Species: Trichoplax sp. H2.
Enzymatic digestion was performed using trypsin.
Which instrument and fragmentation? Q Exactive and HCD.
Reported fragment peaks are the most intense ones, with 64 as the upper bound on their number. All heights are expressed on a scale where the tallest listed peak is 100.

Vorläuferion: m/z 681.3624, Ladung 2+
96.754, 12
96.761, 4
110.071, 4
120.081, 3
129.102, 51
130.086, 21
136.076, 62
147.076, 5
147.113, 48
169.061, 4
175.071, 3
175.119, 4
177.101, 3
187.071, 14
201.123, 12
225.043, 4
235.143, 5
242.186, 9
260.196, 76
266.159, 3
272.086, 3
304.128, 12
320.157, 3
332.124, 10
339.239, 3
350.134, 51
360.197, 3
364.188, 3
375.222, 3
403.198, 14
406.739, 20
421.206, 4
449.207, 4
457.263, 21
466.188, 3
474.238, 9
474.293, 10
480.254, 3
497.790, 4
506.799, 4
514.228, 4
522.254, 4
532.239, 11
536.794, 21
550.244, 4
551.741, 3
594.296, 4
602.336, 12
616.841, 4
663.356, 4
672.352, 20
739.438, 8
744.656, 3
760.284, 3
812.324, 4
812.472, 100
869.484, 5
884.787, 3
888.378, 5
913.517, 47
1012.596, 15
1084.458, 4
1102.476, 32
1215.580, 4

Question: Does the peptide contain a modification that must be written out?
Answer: No.

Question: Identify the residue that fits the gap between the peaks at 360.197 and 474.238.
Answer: A residue mass of 114.043, that of asparagine (N), matches the observed gap of 114.041.

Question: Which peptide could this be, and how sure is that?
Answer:
* EGYVTPIKNQGR - 0.99

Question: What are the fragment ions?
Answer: 812.472 -> y7, 136.076 -> imm. Y, 350.134 -> b3, 913.517 -> y8, 457.263 -> y8++, 672.352 -> precursor-H2O++, 406.739 -> y7++, 1012.596 -> y9, 187.071 -> b2, 201.123 -> VT internal, 602.336 -> y5, 532.239 -> b5-H2O, 332.124 -> b3-H2O, 242.186 -> IK internal, 474.238 -> y4, 449.207 -> b4, 421.206 -> a4, 550.244 -> b5, 616.841 -> y11++, 522.254 -> a5, 506.799 -> y9++, 175.119 -> y1, 169.061 -> b2-H2O, 497.790 -> y9-H2O++, 360.197 -> y3, 364.188 -> YVT internal, 339.239 -> PIK internal, 320.157 -> GYV internal
Probable co-eluting peptide: SSDGFEHKVDIK/2 at m/z 681.34, with 147.113 -> y1, 175.071 -> b2, 260.196 -> y2, 375.222 -> y3, 474.293 -> y4, 760.284 -> b7, 888.378 -> b8, 1102.476 -> b10